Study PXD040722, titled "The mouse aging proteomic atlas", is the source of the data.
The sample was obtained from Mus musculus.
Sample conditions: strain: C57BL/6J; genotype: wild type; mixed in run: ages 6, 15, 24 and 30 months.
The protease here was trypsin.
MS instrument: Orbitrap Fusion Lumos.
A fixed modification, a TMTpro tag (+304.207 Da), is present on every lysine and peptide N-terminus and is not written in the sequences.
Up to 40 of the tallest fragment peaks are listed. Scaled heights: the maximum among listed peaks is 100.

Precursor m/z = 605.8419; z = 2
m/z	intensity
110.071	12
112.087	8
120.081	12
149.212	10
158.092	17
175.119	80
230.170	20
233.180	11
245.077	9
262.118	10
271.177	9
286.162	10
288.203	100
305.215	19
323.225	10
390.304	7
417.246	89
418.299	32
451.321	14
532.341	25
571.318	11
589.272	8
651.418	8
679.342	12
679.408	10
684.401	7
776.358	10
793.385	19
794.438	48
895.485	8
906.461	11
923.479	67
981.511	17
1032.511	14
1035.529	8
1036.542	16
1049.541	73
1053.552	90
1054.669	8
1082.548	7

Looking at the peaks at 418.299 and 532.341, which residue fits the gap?
The gap equals 114.042 and corresponds to asparagine (N), which has a residue mass of 114.043.

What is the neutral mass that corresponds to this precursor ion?
The value is 1209.669 Da, the product of (m/z − 1.00728) and 2.

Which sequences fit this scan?
LNFDELR (prob. 0.98)

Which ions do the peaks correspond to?
112.087 = Imm-R-NH3; 120.081 = Imm-F; 158.092 = y1-NH3; 175.119 = y1; 245.077 = internal DE; 262.118 = internal NF; 271.177 = y2-NH3; 288.203 = y2; 305.215 = cleaved tag; 390.304 = a1; 417.246 = y3; 418.299 = b1; 532.341 = b2; 651.418 = a3; 679.342 = y5; 679.408 = b3; 776.358 = y6-NH3; 793.385 = y6; 794.438 = b4; 895.485 = a5; 906.461 = b5-NH3; 923.479 = b5

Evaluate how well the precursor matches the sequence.
The deviation from the calculated m/z of 605.8412 is +1.2 ppm.